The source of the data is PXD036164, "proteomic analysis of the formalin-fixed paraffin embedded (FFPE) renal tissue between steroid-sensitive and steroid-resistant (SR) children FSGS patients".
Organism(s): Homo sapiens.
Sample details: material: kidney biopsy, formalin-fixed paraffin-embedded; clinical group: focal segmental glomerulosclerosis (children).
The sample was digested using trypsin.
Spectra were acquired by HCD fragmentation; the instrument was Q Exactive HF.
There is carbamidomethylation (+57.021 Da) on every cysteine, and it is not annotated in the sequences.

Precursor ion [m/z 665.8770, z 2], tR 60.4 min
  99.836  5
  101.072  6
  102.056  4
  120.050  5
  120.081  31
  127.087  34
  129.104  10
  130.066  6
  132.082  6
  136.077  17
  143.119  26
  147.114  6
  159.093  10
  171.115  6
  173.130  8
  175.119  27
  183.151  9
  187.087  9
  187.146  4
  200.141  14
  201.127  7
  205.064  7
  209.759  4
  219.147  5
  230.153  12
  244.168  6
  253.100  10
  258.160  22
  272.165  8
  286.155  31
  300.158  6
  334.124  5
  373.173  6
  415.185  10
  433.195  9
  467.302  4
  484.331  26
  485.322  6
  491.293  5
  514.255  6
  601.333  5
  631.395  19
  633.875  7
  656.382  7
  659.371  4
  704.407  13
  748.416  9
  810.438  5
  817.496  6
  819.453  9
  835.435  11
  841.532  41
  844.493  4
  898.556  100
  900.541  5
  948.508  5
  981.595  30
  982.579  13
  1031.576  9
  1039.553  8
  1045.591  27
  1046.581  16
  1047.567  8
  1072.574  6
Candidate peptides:
* VWM(+15.99)GPIFPVIR - 0.99
Modifications: oxidation on M3
Molecular formula: C65H99N15O13S
Calculated monoisotopic mass: 1329.7267 Da
Precursor error: +9.5 ppm
Intensity explained: 50%
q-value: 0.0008
From protein: Isoform CYP4F3B of Cytochrome P450 4F3 (CYP4F3, Q08477-2)
Peaks accounted for:
120.081  immonium F
159.093  immonium W
175.119  y1+
205.064  int. M(+15.99)G
258.160  a2+
286.155  b2+
334.124  int. WM(+15.99)
415.185  b3-H2O+
433.195  b3+
467.302  y4-NH3+
484.331  y4+
631.395  y5+
633.875  prec-CH4SO++
841.532  y7+
898.556  y8+
981.595  y9-CH4SO+
1045.591  y9+